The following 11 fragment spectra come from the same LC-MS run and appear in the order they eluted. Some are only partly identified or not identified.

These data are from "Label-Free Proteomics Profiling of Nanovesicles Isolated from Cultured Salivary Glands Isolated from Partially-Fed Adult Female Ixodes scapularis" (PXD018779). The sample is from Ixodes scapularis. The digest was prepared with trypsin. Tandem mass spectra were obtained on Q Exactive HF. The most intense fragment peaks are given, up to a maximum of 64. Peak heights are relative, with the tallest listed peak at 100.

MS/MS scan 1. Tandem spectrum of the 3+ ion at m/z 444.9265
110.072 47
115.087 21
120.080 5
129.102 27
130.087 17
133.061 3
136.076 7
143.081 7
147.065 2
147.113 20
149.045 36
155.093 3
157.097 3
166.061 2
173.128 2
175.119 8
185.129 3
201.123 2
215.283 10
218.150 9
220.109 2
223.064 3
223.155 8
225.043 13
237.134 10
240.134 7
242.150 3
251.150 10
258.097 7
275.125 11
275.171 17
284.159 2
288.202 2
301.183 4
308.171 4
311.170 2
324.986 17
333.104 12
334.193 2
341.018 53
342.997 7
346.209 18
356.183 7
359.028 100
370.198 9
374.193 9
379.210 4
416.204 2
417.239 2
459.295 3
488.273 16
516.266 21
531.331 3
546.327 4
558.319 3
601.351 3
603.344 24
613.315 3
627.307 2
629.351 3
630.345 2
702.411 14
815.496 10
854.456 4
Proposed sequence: AAVHHLVGSLAGAK at M+2 99%
Molecular formula: C59H99N19O16 | Matched intensity: 43% | Bonds covered: 12 of 13 | Neutral mass: 1331.758 Da (M+2 peak)
Marked peaks:
- imm(H), 110.072
- y1-H2O, 129.102
- y7, 603.344
- b5, 516.266
- a2, 115.087
- y1, 147.113
- y4, 346.209
- y3, 275.171
- y1-NH3, 130.087
- a5, 488.273
- y8, 702.411
- y9, 815.496
- int VHH, 374.193
- y2, 218.150
- b2, 143.081
- b4, 379.210
- int AVH, 308.171
- b9-H2O, 854.456
- y6, 546.327
- b6, 629.351
- b3, 242.150
- y5, 459.295
- y2-NH3, 201.123

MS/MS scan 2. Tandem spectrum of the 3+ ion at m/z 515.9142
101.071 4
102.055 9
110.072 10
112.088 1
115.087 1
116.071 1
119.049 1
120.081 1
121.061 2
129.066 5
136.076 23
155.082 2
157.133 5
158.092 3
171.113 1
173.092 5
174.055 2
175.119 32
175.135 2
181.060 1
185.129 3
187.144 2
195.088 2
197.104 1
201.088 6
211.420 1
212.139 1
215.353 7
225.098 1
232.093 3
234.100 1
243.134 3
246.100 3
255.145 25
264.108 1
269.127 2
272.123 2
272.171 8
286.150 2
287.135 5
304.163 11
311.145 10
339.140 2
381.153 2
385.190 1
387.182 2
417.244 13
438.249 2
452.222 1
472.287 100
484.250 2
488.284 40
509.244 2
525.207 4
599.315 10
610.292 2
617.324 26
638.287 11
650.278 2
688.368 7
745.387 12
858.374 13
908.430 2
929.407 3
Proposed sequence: VGGH(ox)AAEYGAEALER 50%; else other 50%
Neutral mass: 1544.721 Da
Marked peaks:
- y4, 488.284
- y1, 175.119
- y5, 617.324
- imm(Y), 136.076
- y3, 417.244
- b9, 858.374
- y7, 745.387
- b7, 638.287
- y2, 304.163
- y5-H2O, 599.315
- imm(H), 110.072
- imm(E), 102.055
- y6, 688.368
- int AE, 201.088
- int GA, 129.066
- int AE-CO, 173.092
- y2-NH3, 287.135
- int AL-CO, 157.133
- int GA-CO, 101.071
- b10, 929.407
- y1-NH3, 158.092
- int AL, 185.129
- int LE, 243.134
- y8, 908.430
- a7, 610.292
- b6, 509.244
- y2-H2O, 286.150
- int GGH(ox)A, 339.140
- int AAE, 272.123
- imm(R-NH3), 112.088
- int H(ox)A, 225.098
- int H(ox)A-CO, 197.104

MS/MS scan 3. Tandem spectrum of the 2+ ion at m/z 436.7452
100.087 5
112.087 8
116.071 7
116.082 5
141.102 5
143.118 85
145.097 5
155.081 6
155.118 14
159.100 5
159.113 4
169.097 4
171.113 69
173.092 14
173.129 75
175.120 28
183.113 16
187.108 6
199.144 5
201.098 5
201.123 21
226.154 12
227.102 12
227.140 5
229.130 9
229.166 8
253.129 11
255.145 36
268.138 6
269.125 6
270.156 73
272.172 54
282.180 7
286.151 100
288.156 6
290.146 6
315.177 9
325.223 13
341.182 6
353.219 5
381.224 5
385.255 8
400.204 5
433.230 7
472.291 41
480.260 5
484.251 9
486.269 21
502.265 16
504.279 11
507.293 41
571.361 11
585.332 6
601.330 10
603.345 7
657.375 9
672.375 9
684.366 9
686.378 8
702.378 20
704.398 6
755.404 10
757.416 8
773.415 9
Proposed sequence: unknown
Neutral mass: 871.476 Da

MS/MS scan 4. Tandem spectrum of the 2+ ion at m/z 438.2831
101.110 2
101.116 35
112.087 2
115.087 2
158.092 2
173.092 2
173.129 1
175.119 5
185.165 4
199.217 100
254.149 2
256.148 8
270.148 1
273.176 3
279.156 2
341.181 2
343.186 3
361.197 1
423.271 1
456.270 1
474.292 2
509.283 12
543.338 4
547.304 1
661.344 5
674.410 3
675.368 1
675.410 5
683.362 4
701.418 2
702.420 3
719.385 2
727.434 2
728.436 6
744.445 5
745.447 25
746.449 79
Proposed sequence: no confident match
Neutral mass: 874.552 Da

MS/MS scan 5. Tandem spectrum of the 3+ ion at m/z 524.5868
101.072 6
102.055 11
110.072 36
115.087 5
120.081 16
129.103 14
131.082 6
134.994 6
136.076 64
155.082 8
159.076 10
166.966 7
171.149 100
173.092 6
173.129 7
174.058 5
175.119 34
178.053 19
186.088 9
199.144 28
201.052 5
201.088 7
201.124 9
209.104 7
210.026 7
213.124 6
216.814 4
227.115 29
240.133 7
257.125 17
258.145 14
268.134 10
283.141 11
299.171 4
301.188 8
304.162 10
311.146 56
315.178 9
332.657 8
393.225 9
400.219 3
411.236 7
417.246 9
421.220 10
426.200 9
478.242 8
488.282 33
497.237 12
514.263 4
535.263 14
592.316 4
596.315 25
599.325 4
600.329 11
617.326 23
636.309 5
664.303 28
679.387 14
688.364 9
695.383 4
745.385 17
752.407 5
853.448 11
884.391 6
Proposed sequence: (ac)-VGGHAAEYGAEALER 65%; else other 35%
Neutral mass: 1570.739 Da
Marked peaks:
- imm(Y), 136.076
- imm(H), 110.072
- y1, 175.119
- y4, 488.282
- b7, 664.303
- y5, 617.326
- y7, 745.385
- b6, 535.263
- imm(E), 102.055
- b6(2+), 268.134
- y2, 304.162
- y6, 688.364
- y3, 417.246
- b7(2+), 332.657
- b9, 884.391
- a7, 636.309
- y3-NH3, 400.219

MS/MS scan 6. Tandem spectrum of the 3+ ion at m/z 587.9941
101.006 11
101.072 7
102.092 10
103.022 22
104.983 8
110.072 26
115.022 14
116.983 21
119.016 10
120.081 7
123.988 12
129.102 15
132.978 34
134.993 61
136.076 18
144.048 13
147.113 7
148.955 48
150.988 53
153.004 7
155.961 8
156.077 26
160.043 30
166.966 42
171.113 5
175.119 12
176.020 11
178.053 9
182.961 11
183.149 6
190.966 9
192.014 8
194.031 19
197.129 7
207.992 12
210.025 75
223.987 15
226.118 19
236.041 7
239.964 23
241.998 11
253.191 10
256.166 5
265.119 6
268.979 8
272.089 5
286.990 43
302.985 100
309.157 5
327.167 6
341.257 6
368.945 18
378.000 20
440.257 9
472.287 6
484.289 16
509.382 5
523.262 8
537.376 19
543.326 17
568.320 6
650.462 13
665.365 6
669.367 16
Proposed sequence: LPQPQTIGTGVTGAHGVK at M+1 60%; else other 40%
Neutral mass: 1760.960 Da (M+1 peak)
Marked peaks:
- imm(H), 110.072
- y7, 669.367
- y1-H2O, 129.102
- y4, 440.257
- y1, 147.113
- imm(Q), 101.072
- a2, 183.149
- y6, 568.320
- b6, 665.365

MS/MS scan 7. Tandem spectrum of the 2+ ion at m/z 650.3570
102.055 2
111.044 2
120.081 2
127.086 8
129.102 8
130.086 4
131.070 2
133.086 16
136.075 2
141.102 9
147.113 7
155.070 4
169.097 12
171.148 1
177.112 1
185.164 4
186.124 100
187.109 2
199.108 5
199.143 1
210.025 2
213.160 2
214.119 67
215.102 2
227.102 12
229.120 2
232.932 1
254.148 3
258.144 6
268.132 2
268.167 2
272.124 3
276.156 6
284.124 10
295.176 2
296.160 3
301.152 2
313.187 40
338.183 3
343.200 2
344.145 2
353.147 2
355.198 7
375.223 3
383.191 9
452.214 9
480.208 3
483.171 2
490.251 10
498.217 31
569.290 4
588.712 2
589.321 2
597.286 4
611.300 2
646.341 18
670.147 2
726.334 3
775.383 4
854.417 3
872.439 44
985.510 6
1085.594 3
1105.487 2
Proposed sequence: NVVLPEGVDVEK at M+2 99%
Molecular formula: C57H96N14O20 | Matched intensity: 77% | Bonds covered: 10 of 11 | Neutral mass: 1298.699 Da (M+2 peak)
Marked peaks:
- a2, 186.124
- b2, 214.119
- y8, 872.439
- b3, 313.187
- int PEGVD, 498.217
- y6, 646.341
- int PE, 227.102
- y4, 490.251
- int PEG, 284.124
- int PEGV, 383.191
- y1-H2O, 129.102
- y1, 147.113
- y2, 276.156
- y2-H2O, 258.144
- int PE-CO, 199.108
- y1-NH3, 130.086
- int VL-CO, 185.164
- y7, 775.383
- int PEGVDV, 597.286
- y3, 375.223
- b3-NH3, 296.160
- int GVD, 272.124
- b3-H2O, 295.176
- int VD-CO, 187.109
- y5, 589.321
- imm(E), 102.055
- int DVE, 344.145
- int VL, 213.160
- int VE, 229.120
- int VD, 215.102
- int VV-CO, 171.148
- int VV, 199.143

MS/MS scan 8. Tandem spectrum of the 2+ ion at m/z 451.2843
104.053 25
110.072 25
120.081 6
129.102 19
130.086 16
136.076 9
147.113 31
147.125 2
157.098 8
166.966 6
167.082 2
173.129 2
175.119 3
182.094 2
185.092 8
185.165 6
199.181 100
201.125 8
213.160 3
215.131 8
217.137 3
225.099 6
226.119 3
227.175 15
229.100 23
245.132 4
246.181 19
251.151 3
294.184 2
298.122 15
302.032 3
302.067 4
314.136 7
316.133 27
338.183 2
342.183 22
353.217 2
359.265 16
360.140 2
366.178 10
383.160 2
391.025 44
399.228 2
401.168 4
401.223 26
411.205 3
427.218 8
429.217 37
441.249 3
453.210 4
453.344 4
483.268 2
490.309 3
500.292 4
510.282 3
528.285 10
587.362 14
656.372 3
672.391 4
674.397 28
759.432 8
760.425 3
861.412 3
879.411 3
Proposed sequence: LISPMLVK at M+1 99%
Molecular formula: C42H77N9O10S | Matched intensity: 56% | Bonds covered: 6 of 7 | Neutral mass: 900.554 Da (M+1 peak)
Marked peaks:
- a2, 199.181
- int ISPM, 429.217
- y1, 147.113
- y6, 674.397
- int SPM, 316.133
- imm(M), 104.053
- int PML, 342.183
- y1-H2O, 129.102
- y2, 246.181
- y3, 359.265
- y1-NH3, 130.086
- int SPM-H2O, 298.122
- b2, 227.175
- y5, 587.362
- y6-H2O, 656.372
- y4, 490.309
- y5(2+), 294.184

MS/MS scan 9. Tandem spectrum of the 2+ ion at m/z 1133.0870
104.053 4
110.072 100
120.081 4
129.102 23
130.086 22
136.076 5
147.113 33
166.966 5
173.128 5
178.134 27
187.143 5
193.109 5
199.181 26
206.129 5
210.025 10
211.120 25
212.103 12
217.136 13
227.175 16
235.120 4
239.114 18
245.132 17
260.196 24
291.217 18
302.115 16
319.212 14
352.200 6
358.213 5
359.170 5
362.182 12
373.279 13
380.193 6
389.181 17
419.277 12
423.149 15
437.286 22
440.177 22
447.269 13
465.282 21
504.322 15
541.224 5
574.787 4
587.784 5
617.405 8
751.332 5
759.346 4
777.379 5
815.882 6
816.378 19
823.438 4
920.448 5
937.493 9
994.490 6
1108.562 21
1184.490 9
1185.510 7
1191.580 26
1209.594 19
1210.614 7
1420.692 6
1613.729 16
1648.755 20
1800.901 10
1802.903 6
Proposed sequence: IITHPNFNGNTLDND(-h2o)IMLIK 60%; else IITHPNFNGNTLD(-h2o)NDIMLIK 20%; else other 20%
Same sequence; the site is what is uncertain.
Neutral mass: 2264.159 Da
Marked peaks (first sequence):
- imm(H), 110.072
- y1, 147.113
- a2, 199.181
- b11-H2O, 1191.580
- int TH-CO, 211.120
- y2, 260.196
- y1-H2O, 129.102
- int LDND(-h2o), 440.177
- a4, 437.286
- y1-NH3, 130.086
- b4, 465.282
- b10, 1108.562
- b15, 1648.755
- b15-NH3(2+), 816.378
- b11, 1209.594
- int TH, 239.114
- int IM, 245.132
- b2, 227.175
- y4, 504.322
- y3, 373.279
- int IM-CO, 217.136
- b4-H2O, 447.269
- int PN, 212.103
- y16, 1800.901
- b8, 937.493
- y5, 617.405
- b15-H2O(2+), 815.882
- int ITH, 352.200
- b13-NH3, 1420.692
- b18-H2O(2+), 994.490
- int IML, 358.213
- int PNF, 359.170
- b8-NH3, 920.448
- b7, 823.438
- imm(M), 104.053
- int HP, 235.120
- imm(F), 120.081

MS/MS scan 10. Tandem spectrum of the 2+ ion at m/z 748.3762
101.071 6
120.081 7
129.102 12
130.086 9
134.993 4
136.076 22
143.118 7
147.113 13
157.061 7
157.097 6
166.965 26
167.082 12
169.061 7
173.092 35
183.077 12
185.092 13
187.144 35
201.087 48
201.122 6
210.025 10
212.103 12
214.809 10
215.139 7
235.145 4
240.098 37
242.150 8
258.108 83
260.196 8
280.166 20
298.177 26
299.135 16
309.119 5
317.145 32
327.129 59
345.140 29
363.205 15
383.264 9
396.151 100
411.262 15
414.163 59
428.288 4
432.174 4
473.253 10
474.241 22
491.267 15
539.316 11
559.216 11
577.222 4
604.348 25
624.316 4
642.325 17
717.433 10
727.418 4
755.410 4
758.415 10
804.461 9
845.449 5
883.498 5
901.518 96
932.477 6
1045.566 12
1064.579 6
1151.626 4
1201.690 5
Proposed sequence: [+26.0157]-SSGSSYPSLLQCLK 40%; else other 60%
Neutral mass: 1494.738 Da
Marked peaks:
- y8, 901.518
- b3, 258.108
- b5-H2O, 414.163
- b4-H2O, 327.129
- b2, 201.087
- b3-H2O, 240.098
- a2, 173.092
- a4, 317.145
- b4, 345.140
- int PSL, 298.177
- y5, 604.348
- imm(Y), 136.076
- y4-NH3, 474.241
- int PSL-H2O, 280.166
- int PSLLQC, 642.325
- y3, 363.205
- y4, 491.267
- int PSLL, 411.262
- int PS, 185.092
- y1, 147.113
- int PS-H2O, 167.082
- b2-H2O, 183.077
- y1-H2O, 129.102
- int PSLLQ, 539.316
- y4-H2O, 473.253
- y6, 717.433
- y7, 804.461
- y1-NH3, 130.086
- int LQ, 242.150
- y2, 260.196
- y9, 1064.579
- int PS-CO, 157.097
- imm(Q), 101.071
- int SL, 201.122
- b5, 432.174
- b6-H2O, 577.222

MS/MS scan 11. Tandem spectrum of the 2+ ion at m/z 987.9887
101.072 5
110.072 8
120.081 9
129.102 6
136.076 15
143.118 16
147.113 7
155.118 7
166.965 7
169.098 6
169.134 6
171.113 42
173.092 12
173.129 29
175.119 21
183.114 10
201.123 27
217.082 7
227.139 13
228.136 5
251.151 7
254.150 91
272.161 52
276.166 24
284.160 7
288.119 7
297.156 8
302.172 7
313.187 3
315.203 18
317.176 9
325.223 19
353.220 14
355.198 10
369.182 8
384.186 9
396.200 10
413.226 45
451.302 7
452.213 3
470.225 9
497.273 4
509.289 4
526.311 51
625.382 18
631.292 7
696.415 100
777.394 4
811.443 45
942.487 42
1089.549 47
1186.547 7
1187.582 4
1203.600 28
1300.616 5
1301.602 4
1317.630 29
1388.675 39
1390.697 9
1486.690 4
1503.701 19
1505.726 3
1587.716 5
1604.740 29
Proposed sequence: VATVTDANNFMDAVLHTR 99%
Molecular formula: C84H135N25O28S | Matched intensity: 80% | Bonds covered: 16 of 17 | Neutral mass: 1973.963 Da | Cleavage: one end was not made by the enzyme
Marked peaks:
- y6, 696.415
- b3-H2O, 254.150
- b3, 272.161
- y4, 526.311
- y9, 1089.549
- y3, 413.226
- y7, 811.443
- b2, 171.113
- y8, 942.487
- y12, 1388.675
- y14, 1604.740
- y11, 1317.630
- int TV-CO, 173.129
- y10, 1203.600
- int TV, 201.123
- y2, 276.166
- y1, 175.119
- y13, 1503.701
- y5, 625.382
- a2, 143.118
- b4-H2O, 353.220
- int AT, 173.092
- int TV-H2O, 183.114
- y3-NH3, 396.200
- imm(F), 120.081
- imm(H), 110.072
- int LH, 251.151
- int TVT, 302.172
- int TD, 217.082
- int TDA, 288.119
- int TVT-H2O, 284.160
- y14-NH3, 1587.716
- y11-NH3, 1300.616
- y13-NH3, 1486.690
- y4-NH3, 509.289